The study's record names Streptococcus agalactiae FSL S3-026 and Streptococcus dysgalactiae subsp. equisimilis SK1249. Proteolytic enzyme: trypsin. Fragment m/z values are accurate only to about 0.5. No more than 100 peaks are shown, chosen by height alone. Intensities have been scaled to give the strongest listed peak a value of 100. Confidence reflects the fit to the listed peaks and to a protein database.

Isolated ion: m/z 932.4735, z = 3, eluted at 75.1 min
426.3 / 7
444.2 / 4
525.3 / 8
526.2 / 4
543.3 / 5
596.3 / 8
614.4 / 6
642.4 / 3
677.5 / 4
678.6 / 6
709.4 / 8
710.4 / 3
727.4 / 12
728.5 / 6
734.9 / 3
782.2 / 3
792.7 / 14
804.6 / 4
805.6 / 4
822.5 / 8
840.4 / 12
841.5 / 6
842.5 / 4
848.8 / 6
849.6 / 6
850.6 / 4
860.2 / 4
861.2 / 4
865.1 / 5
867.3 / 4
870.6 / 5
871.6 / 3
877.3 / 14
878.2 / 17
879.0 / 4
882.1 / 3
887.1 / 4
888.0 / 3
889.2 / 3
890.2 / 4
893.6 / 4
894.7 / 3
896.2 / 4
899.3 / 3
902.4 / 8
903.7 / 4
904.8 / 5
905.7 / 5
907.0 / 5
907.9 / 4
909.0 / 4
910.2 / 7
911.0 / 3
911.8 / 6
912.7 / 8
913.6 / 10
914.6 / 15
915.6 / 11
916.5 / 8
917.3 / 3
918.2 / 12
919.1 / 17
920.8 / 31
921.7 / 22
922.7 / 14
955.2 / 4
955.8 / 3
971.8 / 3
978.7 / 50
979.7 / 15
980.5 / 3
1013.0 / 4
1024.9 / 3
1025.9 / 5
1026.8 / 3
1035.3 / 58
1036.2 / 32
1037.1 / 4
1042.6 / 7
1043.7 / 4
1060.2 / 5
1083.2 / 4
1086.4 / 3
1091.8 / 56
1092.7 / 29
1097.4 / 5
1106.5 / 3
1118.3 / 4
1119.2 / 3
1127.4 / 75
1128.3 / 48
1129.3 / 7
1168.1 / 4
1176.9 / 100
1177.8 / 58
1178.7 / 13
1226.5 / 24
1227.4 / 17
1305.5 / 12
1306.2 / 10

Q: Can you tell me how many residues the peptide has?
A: Number of residues: 27.

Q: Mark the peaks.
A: 792.7 is y14++ | 877.3 is y16++ | 920.8 is y17++ | 978.7 is y18++ | 1035.3 is y19++ | 1091.8 is y20++ | 1127.4 is y21++ | 1176.9 is y22++ | 1226.5 is y23++ | 1305.5 is y25++ | 913.6 is y26+++ | 444.2 is b5 | 543.3 is b6 | 727.4 is b8 | 840.4 is b9 | 1042.6 is b11 | 525.3 is b6-H2O | 709.4 is b8-H2O | 526.2 is b6-H2O isotope | 710.4 is b8-H2O isotope | 728.5 is b8 isotope | 841.5 is b9 isotope | 1043.7 is b11 isotope

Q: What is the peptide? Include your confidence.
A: GEGTVVAIIDSGLDINHDALQLNDSTK (confidence 0.99)

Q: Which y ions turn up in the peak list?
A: y14, y16, y17, y18, y19, y20, y21, y22, y23, y25 and y26.

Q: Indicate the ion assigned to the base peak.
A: The ion at m/z 1176.9 is y22++, corresponding to the last 22 residues (VAIIDSGLDINHDALQLNDSTK), charge 2+.

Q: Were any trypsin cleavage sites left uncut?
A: There are none.